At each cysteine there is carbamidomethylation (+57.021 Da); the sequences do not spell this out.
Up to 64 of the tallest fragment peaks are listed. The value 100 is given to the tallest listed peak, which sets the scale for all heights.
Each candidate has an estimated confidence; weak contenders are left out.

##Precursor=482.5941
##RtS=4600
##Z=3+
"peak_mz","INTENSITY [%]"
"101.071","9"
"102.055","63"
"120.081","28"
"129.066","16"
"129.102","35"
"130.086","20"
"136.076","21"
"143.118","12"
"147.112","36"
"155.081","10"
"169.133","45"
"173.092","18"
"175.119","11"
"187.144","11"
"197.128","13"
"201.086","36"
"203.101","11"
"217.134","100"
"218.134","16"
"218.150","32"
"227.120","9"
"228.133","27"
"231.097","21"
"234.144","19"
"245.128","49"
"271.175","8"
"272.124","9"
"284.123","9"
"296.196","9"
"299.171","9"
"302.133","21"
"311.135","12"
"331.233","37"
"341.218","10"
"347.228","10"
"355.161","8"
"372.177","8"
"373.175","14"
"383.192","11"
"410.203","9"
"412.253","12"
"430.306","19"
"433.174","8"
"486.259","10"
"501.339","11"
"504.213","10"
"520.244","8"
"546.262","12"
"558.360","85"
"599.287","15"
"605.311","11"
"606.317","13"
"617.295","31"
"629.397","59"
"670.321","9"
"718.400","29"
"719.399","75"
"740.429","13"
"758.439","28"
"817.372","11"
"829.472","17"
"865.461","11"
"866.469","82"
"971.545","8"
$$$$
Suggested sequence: LMTEAAAEAGAVLAK
How sure: 99%
PTMs: none
Monoisotopic mass: 1444.7596 Da
Mass error: +0.6 ppm
Cleavages seen: 12 of 14
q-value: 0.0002
What each peak is: 101.071 = AG-CO internal; 102.055 = imm. E; 129.066 = AG internal; 129.102 = y1-H2O; 130.086 = y1-NH3; 147.112 = y1; 173.092 = EA-CO internal; 201.086 = EA internal; 203.101 = TE-CO internal; 217.134 = a2; 218.150 = y2; 227.120 = b2-H2O; 228.133 = GAV internal; 231.097 = TE internal; 245.128 = b2; 272.124 = EAA internal; 284.123 = TEA-H2O internal; 299.171 = AGAV internal; 302.133 = TEA internal; 331.233 = y3; 341.218 = GAVL internal; 430.306 = y4; 433.174 = MTEA internal; 501.339 = y5; 546.262 = b5; 558.360 = y6; 599.287 = b6-H2O; 617.295 = b6; 629.397 = y7; 670.321 = b7-H2O; 740.429 = y8-H2O; 758.439 = y8; 817.372 = b8; 829.472 = y9; 971.545 = y11

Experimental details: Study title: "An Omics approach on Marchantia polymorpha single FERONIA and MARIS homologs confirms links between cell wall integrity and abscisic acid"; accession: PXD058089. The origin of the sample is Marchantia polymorpha. Sample details: run type: fraction series; material: thallus with rhizoids; pooled conditions: Tak-1, Tak-2, Mpfer-1, Mpmri-1; extract: strong cation exchange fractionation; fraction: SCX fraction 6. Proteins were digested with trypsin. Instrument and fragmentation method: Q Exactive Plus, HCD.